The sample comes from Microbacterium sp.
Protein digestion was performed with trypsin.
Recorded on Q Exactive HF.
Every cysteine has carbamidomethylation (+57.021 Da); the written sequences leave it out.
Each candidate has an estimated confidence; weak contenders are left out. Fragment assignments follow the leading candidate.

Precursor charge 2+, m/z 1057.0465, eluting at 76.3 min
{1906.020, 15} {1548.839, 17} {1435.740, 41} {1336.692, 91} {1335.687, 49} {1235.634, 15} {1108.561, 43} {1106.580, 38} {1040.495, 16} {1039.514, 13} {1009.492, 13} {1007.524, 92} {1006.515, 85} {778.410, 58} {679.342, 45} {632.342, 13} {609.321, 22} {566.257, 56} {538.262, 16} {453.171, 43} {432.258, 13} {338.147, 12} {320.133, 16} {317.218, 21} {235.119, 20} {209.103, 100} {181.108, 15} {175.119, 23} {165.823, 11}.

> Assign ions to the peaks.
209.103 = b2; 1007.524 = y9+i; 1006.515 = y9; 778.410 = b7; 566.257 = b5; 1335.687 = y12; 679.342 = b6; 453.171 = b4; 609.321 = y5; 317.218 = y3; 538.262 = a5; 320.133 = b3-H2O; 181.108 = a2; 338.147 = b3

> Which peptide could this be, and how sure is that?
{"HAEDLLVTEVPSNVYEGLK": "99%"}

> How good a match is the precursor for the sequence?
The m/z should be 1057.0442 in theory, so the error is +2.2 ppm.

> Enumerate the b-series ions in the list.
b2, b3, b4, b5, b6 and b7.

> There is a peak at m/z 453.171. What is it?
The peak at m/z 453.171 is the ion b4, which here means the first 4 residues (HAED), charge 1+.